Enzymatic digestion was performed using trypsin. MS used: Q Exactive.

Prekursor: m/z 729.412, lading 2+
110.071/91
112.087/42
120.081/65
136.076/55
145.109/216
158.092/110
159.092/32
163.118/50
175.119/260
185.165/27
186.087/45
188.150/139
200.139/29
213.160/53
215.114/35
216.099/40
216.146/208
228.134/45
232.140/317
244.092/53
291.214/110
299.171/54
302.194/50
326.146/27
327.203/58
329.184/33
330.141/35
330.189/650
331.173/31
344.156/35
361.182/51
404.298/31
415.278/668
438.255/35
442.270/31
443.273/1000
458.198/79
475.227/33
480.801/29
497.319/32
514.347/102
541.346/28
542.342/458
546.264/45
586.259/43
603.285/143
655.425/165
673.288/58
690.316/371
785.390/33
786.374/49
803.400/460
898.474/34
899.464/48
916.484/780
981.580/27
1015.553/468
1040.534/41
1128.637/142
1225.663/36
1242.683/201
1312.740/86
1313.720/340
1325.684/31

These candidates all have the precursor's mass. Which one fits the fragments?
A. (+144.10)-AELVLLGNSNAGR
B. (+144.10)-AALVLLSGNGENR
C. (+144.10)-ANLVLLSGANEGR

C, which is (+144.10)-ANLVLLSGANEGR.

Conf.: very high, 99%
Fragment annotation: 175.119 (y1 +R), 232.140 (y2 +G), 361.182 (y3 +E), 475.227 (y4 +N), 546.264 (y5 +A), 603.285 (y6 +G), 690.316 (y7 +S), 803.400 (y8 +L), 916.484 (y9 +L), 1015.553 (y10 +V), 1128.637 (y11 +L), 1242.683 (y12 +N), 216.146 (b1 +(+144.10)-A), 330.189 (b2 +N), 443.273 (b3 +L), 542.342 (b4 +V), 655.425 (b5 +L), 158.092 (y1-NH3), 215.114 (y2-NH3), 344.156 (y3-NH3), 458.198 (y4-NH3), 586.259 (y6-NH3), 673.288 (y7-NH3), 785.390 (y8-H2O), 786.374 (y8-NH3), 898.474 (y9-H2O), 899.464 (y9-NH3), 1225.663 (y12-NH3), 188.150 (a1), 302.194 (a2), 415.278 (a3), 514.347 (a4), 185.165 (internal LV-CO), 186.087 (internal AN), 200.139 (internal NL-CO), 213.160 (internal LV), 216.099 (internal SGA), 228.134 (internal NL), 244.092 (internal NE), 327.203 (internal NLV), 329.184 (internal LSGA), 330.141 (internal SGAN), 112.087 (imm(R-NH3)), 145.109 (whole tag)